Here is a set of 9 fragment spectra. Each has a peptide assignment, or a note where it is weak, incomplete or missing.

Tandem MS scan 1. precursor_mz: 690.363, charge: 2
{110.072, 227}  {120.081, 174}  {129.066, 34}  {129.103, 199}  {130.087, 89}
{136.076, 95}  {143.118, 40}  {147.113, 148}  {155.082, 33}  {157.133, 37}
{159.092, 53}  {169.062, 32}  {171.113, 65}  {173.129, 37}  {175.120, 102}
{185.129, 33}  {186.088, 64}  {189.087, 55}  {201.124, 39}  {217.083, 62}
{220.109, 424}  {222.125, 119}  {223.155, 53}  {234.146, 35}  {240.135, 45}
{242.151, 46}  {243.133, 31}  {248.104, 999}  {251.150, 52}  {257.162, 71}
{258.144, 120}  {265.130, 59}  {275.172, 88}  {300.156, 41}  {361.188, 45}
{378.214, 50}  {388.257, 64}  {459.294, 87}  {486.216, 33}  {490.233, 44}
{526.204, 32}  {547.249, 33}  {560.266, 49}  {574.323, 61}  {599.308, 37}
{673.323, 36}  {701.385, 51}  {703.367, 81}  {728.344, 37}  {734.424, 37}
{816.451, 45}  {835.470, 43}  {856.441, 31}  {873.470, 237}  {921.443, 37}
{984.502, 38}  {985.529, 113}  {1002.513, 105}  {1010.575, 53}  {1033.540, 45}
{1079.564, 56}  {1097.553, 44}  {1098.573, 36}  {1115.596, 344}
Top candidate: no confident match

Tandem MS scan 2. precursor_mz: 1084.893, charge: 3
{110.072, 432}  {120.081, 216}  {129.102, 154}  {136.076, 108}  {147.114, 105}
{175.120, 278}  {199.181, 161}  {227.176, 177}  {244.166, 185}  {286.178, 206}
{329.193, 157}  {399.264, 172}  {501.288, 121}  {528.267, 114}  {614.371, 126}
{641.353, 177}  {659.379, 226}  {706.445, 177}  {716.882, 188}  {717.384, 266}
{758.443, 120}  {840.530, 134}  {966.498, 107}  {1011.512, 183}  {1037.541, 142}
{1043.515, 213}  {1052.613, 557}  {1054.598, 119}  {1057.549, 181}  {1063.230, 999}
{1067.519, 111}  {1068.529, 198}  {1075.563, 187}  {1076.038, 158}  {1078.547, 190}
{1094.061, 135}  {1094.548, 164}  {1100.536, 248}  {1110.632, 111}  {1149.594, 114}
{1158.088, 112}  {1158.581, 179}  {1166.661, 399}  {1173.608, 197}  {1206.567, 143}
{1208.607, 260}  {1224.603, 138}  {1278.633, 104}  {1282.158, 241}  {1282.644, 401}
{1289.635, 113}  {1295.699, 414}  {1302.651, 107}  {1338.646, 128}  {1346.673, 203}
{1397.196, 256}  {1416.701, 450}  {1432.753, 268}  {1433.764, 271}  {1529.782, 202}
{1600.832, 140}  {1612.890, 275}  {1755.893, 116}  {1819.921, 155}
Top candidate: TALILGGDRM[Oxidation]EDQFAALHENPDIIIATPGR as its M+2 isotope (prob. 0.80) / TALILGGDRM[Oxidation]EDQ[Deamidated]FAALHENPDIIIATPGR as its M+1 isotope (prob. 0.10)
Interpreted peaks under the best match: [(110.072, "immonium H"), (120.081, "immonium F"), (175.120, "y1"), (286.178, "b3"), (329.193, "y3"), (399.264, "b4"), (501.288, "y5"), (614.371, "y6"), (716.882, "y13(2+)"), (717.384, "y13(2+) M+1"), (840.530, "y8"), (1052.613, "y10"), (1078.547, "p-NH3(3+)"), (1166.661, "y11"), (1173.608, "b11"), (1295.699, "y12"), (1416.701, "b13"), (1432.753, "y13"), (1433.764, "y13 M+1"), (1529.782, "b29-H2O(2+)")]

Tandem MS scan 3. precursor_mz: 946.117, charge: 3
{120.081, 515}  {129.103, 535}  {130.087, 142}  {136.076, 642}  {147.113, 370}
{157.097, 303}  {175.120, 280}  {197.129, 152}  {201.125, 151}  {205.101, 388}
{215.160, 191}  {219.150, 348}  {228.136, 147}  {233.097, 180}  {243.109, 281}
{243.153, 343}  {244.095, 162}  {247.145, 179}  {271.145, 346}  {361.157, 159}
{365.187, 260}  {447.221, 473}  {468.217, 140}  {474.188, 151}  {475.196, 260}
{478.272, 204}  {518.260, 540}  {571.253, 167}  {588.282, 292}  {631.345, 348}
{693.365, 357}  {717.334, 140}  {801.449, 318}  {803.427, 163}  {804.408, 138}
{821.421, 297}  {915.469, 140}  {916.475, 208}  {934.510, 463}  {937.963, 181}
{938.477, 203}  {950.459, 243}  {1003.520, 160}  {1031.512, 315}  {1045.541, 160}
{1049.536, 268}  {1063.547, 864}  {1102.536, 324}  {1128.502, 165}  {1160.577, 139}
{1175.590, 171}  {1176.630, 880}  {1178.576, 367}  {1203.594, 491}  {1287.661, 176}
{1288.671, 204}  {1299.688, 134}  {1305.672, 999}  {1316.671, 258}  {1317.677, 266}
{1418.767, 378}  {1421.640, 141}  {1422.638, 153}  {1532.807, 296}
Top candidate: FVSSSSSGAYGGGYGGVLTAS[Formyl]DGLLAGNEK (prob. 0.35)
Interpreted peaks: [(120.081, "immonium F"), (129.103, "y1-H2O"), (130.087, "y1-NH3"), (136.076, "immonium Y"), (147.113, "y1"), (219.150, "a2"), (243.109, "internal-AGN"), (247.145, "b2"), (447.221, "y4"), (518.260, "y5"), (631.345, "y6"), (801.449, "y8"), (916.475, "y9"), (1031.512, "y10"), (1102.536, "y11"), (1203.594, "y12"), (1316.671, "y13"), (1317.677, "y13 M+1")]

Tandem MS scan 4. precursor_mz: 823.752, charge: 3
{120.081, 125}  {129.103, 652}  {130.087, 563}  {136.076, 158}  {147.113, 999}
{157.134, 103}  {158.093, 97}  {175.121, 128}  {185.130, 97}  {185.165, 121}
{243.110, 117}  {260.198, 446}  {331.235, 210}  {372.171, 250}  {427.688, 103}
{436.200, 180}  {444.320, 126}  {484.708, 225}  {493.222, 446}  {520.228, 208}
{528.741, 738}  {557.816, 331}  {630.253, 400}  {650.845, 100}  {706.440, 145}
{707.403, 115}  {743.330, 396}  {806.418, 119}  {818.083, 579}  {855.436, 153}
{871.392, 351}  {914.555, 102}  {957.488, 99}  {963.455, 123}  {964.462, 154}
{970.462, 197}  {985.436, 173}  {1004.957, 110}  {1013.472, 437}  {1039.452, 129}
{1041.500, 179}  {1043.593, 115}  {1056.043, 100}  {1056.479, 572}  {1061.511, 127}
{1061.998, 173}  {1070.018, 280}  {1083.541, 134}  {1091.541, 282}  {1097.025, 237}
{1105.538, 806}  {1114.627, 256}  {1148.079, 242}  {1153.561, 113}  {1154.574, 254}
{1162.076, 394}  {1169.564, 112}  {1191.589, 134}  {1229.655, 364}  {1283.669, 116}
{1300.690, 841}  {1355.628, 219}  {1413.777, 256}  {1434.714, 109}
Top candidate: [Formyl]-KQC[Carbamidomethyl]ANLQNAIADAEQRGELALK (prob. 0.50)
Interpreted peaks: [(129.103, "a1"), (130.087, "y1-NH3"), (147.113, "y1"), (157.134, "internal-AI-CO"), (185.130, "internal-AI"), (243.110, "internal-QN"), (260.198, "y2"), (331.235, "y3"), (427.688, "b7-NH3(2+)"), (436.200, "b7(2+)"), (444.320, "y4"), (484.708, "b8-NH3(2+)"), (493.222, "b8(2+)"), (520.228, "b9-NH3(2+)"), (528.741, "b9(2+)"), (557.816, "y10(2+)"), (650.845, "y12(2+)"), (818.083, "p-NH3(3+)"), (855.436, "y16-NH3(2+)"), (871.392, "b7"), (914.555, "y8"), (985.436, "b8"), (1004.957, "b18-NH3(2+)"), (1013.472, "b18(2+)"), (1039.452, "b9-NH3"), (1043.593, "y9"), (1056.479, "b9"), (1061.511, "b19-NH3(2+)"), (1070.018, "b19(2+)"), (1097.025, "b20-NH3(2+)"), (1105.538, "b20(2+)"), (1114.627, "y10"), (1148.079, "y21-H2O(2+)"), (1153.561, "b21-NH3(2+)"), (1162.076, "b21(2+)"), (1169.564, "b10"), (1229.655, "y11"), (1283.669, "y12-NH3"), (1300.690, "y12"), (1355.628, "b12"), (1413.777, "y13")]

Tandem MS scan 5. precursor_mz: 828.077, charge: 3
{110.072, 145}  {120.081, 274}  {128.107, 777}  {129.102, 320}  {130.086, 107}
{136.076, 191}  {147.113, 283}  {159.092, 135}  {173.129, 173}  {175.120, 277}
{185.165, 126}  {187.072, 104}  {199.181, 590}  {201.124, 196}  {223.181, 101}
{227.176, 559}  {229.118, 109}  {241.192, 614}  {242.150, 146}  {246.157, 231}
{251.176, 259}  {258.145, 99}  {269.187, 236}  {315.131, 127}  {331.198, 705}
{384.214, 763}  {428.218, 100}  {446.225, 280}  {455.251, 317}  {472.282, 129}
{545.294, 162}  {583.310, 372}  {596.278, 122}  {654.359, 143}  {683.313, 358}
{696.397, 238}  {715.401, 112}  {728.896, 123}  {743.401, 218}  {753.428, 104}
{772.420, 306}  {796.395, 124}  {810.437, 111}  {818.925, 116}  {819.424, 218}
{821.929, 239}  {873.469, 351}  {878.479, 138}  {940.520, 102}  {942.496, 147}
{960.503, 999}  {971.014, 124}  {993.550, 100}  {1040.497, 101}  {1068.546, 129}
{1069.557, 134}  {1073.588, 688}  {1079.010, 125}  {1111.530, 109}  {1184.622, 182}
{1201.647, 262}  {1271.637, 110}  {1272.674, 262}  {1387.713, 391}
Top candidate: ILVSC[Carbamidomethyl]NNQQDLQEWVEHLQK as its M+1 isotope (prob. 0.55) / ILVSC[Carbamidomethyl]NN[Deamidated]QQDLQEWVEHLQK (prob. 0.10) / ILVSC[Carbamidomethyl]N[Deamidated]NQQDLQEWVEHLQK (prob. 0.10)
Interpreted peaks under the best match: [(110.072, "immonium H"), (129.102, "y1-H2O"), (130.086, "y1-NH3"), (147.113, "y1"), (159.092, "immonium W"), (199.181, "a2"), (227.176, "b2"), (258.145, "y2-NH3"), (654.359, "y5"), (753.428, "y6"), (1068.546, "y8"), (1069.557, "y8 M+1")]

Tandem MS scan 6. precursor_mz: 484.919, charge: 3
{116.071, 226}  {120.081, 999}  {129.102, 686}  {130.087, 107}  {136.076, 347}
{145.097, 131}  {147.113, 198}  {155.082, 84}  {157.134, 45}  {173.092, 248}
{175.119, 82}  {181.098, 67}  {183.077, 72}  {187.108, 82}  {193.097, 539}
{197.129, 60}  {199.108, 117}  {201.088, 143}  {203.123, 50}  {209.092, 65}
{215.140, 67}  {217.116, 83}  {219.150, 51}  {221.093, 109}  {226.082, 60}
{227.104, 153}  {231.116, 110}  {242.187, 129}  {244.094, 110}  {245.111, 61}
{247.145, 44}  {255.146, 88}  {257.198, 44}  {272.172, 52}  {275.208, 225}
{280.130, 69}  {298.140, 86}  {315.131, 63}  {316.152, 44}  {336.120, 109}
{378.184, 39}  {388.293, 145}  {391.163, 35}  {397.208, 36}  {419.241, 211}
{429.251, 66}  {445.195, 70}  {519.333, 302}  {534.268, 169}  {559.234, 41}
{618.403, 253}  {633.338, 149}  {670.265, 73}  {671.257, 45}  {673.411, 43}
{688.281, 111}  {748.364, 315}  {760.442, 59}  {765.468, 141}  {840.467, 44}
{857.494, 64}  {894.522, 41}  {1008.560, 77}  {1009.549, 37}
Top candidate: [Acetyl]-TTAENEFVMLKK (prob. 0.90)
Order not fixed by the main ion series: T1-T2
Interpreted peaks: [(116.071, "a1"), (120.081, "immonium F"), (129.102, "y1-H2O"), (130.087, "y1-NH3"), (145.097, "internal-TA-CO"), (147.113, "y1"), (155.082, "internal-TA-H2O"), (173.092, "internal-TA"), (183.077, "internal-AE-H2O"), (201.088, "internal-AE"), (203.123, "internal-VM-CO"), (217.116, "a2"), (219.150, "internal-FV-CO"), (226.082, "internal-EN-H2O"), (227.104, "b2-H2O"), (231.116, "internal-VM"), (242.187, "internal-LK"), (244.094, "internal-EN"), (245.111, "b2"), (247.145, "internal-FV"), (257.198, "y2-H2O"), (275.208, "y2"), (298.140, "b3-H2O"), (315.131, "internal-AEN"), (316.152, "b3"), (378.184, "internal-FVM"), (388.293, "y3"), (391.163, "internal-NEF"), (445.195, "b4"), (519.333, "y4"), (559.234, "b5"), (618.403, "y5"), (670.265, "b6-H2O"), (671.257, "b6-NH3"), (688.281, "b6"), (765.468, "y6"), (894.522, "y7"), (1008.560, "y8")]

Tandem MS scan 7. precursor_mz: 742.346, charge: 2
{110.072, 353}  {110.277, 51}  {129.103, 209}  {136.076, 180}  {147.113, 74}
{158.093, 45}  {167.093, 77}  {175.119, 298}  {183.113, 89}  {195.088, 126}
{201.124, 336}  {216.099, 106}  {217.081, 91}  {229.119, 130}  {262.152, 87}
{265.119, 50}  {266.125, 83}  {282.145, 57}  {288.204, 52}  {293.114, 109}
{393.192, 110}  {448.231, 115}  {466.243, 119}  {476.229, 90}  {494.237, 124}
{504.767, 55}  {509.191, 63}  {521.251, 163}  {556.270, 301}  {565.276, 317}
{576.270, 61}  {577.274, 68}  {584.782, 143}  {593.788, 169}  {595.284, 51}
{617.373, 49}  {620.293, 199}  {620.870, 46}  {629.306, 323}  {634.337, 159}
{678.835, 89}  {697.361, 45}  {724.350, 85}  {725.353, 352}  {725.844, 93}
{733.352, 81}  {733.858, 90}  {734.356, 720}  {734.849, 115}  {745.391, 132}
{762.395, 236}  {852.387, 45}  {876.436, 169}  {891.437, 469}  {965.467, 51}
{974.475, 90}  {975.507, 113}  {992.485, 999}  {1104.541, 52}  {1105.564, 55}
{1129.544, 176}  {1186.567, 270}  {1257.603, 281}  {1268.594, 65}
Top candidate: SQ[Deamidated]YEVMAEQNRK (prob. 0.75)
Interpreted peaks: [(129.103, "y1-H2O"), (136.076, "immonium Y"), (147.113, "y1"), (217.081, "b2"), (509.191, "b4"), (733.352, "p-H2O(2+)"), (733.858, "p-H2O(2+) M+1"), (745.391, "y6"), (876.436, "y7"), (975.507, "y8"), (1104.541, "y9")]

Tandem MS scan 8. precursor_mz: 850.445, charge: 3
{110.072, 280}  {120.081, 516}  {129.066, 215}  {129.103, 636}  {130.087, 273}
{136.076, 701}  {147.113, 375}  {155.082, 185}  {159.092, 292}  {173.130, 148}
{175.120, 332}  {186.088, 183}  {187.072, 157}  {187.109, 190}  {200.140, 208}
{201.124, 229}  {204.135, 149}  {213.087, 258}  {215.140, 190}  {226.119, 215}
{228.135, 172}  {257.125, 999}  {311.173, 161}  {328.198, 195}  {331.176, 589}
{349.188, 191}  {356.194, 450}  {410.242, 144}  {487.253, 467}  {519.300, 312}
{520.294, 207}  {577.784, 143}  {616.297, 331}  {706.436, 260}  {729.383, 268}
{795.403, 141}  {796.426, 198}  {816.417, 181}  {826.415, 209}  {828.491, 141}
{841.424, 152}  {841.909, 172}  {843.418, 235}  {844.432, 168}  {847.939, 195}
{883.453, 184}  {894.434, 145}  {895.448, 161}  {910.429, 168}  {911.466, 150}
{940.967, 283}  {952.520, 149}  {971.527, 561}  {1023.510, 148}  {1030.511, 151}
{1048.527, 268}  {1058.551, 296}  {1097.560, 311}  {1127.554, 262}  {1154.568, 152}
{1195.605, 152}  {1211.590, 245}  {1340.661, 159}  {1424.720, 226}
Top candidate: AGQVVTIWAAGAGATHSPPTDLVW[Oxidation]K (prob. 0.40)
Interpreted peaks: [(110.072, "immonium H"), (129.066, "b2"), (129.103, "y1-H2O"), (130.087, "y1-NH3"), (147.113, "y1"), (159.092, "immonium W"), (186.088, "internal-GAG"), (257.125, "b3"), (328.198, "a4"), (331.176, "y2-H2O"), (349.188, "y2"), (356.194, "b4"), (844.432, "p-H2O(3+)"), (847.939, "y17(2+)"), (940.967, "y18(2+)"), (971.527, "y8"), (1058.551, "y9"), (1097.560, "y21(2+)"), (1195.605, "y10"), (1424.720, "y13")]

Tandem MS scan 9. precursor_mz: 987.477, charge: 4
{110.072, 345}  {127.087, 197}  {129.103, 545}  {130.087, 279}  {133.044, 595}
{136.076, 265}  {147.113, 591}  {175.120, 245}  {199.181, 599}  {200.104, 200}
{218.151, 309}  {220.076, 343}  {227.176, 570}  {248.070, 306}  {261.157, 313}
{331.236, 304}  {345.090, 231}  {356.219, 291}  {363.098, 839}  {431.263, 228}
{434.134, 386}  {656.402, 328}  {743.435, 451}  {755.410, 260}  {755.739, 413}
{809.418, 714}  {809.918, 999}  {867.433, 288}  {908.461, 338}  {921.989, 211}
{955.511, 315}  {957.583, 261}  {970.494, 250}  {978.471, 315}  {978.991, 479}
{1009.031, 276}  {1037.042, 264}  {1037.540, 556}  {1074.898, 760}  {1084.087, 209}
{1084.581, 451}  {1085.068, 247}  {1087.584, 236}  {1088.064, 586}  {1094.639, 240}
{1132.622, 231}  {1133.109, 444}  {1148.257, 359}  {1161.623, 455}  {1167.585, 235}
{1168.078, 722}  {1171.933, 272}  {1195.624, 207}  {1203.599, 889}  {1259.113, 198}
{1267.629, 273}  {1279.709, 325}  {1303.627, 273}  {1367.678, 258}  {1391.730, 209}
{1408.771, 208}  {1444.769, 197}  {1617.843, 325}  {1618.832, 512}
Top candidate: C[Carbamidomethyl]SDAAGYPHATHDLEGPPLDAYSIQGQHTISPLDLAK as its M+1 isotope (prob. 0.45) / C[Carbamidomethyl]SDAAGYPHATHDLEGPPLDAYSIQ[Deamidated]GQHTISPLDLAK (prob. 0.35)
Interpreted peaks under the best match: [(110.072, "immonium H"), (129.103, "y1-H2O"), (130.087, "y1-NH3"), (133.044, "a1"), (136.076, "immonium Y"), (147.113, "y1"), (200.104, "internal-AAG"), (218.151, "y2"), (220.076, "a2"), (248.070, "b2"), (331.236, "y3"), (345.090, "b3-H2O"), (363.098, "b3"), (434.134, "b4"), (656.402, "y6"), (743.435, "y7"), (755.410, "y21(3+)"), (755.739, "y21(3+) M+1"), (957.583, "y9"), (970.494, "y18-NH3(2+)"), (978.991, "y18(2+)"), (1084.087, "y20(2+)"), (1084.581, "y20(2+) M+1"), (1094.639, "y10"), (1132.622, "y21(2+)"), (1279.709, "y12")]

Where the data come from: Taxonomy: Homo sapiens. Recorded for this sample: material: integrin adhesion complexes from keratinocytes; time: 72 h culture; extract: DTBP-crosslinked integrin adhesion complex isolation, in-gel trypsin digestion. The proteins were cleaved with trypsin. Mass spectrometer: Q Exactive HF.